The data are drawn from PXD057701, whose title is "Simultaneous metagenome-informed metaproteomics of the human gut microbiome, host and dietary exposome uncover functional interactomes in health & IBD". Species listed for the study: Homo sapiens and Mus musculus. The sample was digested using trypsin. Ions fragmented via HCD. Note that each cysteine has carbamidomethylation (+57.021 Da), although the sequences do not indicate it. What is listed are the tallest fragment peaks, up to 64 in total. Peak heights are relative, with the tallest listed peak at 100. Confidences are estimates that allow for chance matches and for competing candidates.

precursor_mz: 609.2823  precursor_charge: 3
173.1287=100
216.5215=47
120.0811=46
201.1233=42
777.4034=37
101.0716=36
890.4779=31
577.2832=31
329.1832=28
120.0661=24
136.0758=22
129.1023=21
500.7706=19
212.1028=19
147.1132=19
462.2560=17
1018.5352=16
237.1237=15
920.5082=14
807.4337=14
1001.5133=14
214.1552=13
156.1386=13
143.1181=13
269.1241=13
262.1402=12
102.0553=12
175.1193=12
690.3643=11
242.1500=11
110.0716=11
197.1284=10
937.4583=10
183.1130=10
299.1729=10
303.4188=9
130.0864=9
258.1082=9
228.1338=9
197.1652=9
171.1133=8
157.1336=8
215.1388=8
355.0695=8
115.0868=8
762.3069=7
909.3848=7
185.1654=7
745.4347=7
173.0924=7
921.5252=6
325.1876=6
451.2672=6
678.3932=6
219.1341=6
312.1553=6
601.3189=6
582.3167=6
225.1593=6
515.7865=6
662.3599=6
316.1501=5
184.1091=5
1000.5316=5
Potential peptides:
1) AADKDTCFSTEGPNLVT (80%)
Identified fragments: 120.0811 (imm. F) | 201.1233 (y2-H2O) | 120.0661 (y1) | 102.0553 (y1-H2O) | 258.1082 (b3) | 115.0868 (a2) | 762.3069 (b7) | 909.3848 (b8) | 219.1341 (y2) | 582.3167 (y6-H2O)